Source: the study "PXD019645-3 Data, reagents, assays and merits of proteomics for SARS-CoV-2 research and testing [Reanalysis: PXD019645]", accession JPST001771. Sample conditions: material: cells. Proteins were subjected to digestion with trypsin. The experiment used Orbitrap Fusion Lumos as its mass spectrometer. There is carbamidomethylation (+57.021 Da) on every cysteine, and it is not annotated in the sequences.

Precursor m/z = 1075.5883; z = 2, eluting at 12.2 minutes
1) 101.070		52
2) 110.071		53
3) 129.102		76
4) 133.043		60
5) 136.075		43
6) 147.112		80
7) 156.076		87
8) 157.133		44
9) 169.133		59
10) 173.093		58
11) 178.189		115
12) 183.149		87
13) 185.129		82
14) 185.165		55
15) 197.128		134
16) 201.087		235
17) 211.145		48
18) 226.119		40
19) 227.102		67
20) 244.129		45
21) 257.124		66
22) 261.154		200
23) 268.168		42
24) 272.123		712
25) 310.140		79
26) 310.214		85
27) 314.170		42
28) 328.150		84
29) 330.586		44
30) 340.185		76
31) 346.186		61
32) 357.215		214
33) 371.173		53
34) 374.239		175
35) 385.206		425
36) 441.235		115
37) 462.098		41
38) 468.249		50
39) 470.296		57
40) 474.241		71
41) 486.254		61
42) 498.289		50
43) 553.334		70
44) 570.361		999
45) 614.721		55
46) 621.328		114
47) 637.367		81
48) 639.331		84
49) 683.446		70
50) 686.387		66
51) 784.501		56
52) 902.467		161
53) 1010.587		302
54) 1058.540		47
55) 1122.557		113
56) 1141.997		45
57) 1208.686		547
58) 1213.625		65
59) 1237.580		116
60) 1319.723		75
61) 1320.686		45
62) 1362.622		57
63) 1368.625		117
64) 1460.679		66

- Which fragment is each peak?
  101.070 = immonium Q, 129.102 = y1-18, 147.112 = y1, 157.133 = internal-AL-28, 169.133 = internal-PV-28, 173.093 = a2, 183.149 = internal-LP-28, 185.129 = internal-AL, 197.128 = internal-PV, 201.087 = b2, 211.145 = internal-LP, 226.119 = internal-QP, 227.102 = internal-PE, 244.129 = a3, 257.124 = internal-QQ, 261.154 = y2, 272.123 = b3, 310.140 = internal-TPE-18, 310.214 = internal-LPV, 314.170 = internal-EAL, 328.150 = internal-TPE, 357.215 = y3-17, 374.239 = y3, 385.206 = b4, 441.235 = internal-PETL, 470.296 = a5, 498.289 = b5, 553.334 = y5-17, 570.361 = y5, 639.331 = internal-PTPETL, 683.446 = y6, 784.501 = y7, 1010.587 = y9, 1208.686 = y11, 1319.723 = y12-17

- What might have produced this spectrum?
  AEALITSQQPTPETLPVINK (secure, 99%)